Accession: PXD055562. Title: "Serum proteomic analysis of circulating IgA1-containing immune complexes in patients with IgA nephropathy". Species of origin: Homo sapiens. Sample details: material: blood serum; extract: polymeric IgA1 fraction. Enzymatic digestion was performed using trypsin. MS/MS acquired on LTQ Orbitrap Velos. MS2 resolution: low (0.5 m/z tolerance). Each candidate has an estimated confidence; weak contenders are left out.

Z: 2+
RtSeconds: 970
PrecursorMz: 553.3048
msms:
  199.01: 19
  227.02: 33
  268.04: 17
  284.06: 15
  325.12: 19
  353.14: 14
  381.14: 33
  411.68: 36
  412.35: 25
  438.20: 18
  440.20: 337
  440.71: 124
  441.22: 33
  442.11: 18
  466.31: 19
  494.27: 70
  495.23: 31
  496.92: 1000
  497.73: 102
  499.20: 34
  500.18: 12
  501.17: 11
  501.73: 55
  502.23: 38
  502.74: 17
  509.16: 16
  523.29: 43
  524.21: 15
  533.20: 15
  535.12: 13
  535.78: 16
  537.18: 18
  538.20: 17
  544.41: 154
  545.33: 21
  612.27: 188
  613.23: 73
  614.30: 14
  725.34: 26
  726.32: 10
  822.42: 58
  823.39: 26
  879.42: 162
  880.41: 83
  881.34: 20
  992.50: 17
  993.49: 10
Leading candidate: unidentified
Observed mass: 1104.595 Da